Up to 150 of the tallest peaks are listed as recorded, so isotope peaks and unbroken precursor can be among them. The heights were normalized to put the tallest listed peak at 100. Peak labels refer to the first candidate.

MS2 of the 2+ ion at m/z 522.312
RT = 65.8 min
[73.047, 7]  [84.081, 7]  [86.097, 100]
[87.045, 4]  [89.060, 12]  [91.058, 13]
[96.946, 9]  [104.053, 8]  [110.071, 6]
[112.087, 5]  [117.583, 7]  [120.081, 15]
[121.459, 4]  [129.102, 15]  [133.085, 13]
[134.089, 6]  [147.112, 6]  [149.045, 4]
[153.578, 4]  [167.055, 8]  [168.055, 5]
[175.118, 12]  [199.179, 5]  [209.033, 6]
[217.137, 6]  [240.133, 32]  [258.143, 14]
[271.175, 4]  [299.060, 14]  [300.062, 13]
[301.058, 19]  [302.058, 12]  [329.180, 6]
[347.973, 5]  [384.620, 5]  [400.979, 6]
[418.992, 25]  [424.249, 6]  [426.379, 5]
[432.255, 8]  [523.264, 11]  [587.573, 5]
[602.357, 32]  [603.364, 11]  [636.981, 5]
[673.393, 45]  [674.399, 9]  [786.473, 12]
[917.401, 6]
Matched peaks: y1 = 175.118; y4 = 432.255; y6 = 602.357; y7 = 673.393; y8 = 786.473; b3 = 258.143; y2-NH3 = 271.175; b3-H2O = 240.133; b5-H2O = 424.249; imm(L/I) = 86.097; imm(R-NH3) = 112.087; y6 13C = 603.364; y7 13C = 674.399
Candidates, best first:
1. GSLLAGLGSIR [confident]
Theoretical neutral mass: 1042.6135 Da
Intensity explained: 49%
Bond coverage: 5 of 10
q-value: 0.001
Protein: PilN domain-containing protein (NITMOv2_3362, A0A0K2GFX3)
Residues: 6-16

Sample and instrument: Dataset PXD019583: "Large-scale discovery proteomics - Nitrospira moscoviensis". The sample was sourced from Nitrospira moscoviensis. The proteins had been digested by trypsin. Note that the instrument was Q Exactive.